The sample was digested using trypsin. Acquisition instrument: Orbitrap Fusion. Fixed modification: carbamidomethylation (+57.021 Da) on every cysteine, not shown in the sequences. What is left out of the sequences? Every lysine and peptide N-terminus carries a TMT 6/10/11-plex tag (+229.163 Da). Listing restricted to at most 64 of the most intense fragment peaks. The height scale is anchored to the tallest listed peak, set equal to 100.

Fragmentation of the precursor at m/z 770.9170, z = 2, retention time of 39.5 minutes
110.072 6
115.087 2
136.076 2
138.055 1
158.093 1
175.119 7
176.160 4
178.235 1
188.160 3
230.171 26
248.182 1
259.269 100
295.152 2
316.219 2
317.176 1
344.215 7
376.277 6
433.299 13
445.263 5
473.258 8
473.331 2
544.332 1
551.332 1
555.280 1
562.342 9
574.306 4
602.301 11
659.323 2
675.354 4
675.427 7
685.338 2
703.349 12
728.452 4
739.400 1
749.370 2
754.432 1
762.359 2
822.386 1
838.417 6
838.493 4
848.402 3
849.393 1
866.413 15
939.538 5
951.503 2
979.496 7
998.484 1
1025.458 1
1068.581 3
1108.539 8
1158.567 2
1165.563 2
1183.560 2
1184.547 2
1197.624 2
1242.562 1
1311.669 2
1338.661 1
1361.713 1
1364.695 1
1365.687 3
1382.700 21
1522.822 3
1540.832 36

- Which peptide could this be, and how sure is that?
  NEETYIEGK
Posterior probability: 99%

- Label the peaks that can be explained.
  376.277 y1, 433.299 y2, 562.342 y3, 675.427 y4, 838.493 y5, 939.538 y6, 1068.581 y7, 1197.624 y8, 344.215 b1, 473.258 b2, 602.301 b3, 703.349 b4, 866.413 b5, 979.496 b6, 1108.539 b7, 1165.563 b8, 544.332 y3-H2O, 685.338 b4-H2O, 848.402 b5-H2O, 849.393 b5-NH3, 316.219 a1, 445.263 a2, 574.306 a3, 675.354 a4, 838.417 a5, 951.503 a6, 1540.832 parent, 136.076 imm Y, 230.171 whole tag

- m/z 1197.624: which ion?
  Identity of m/z 1197.624: y8 - the last 8 residues (EETYIEGK), charge 1+.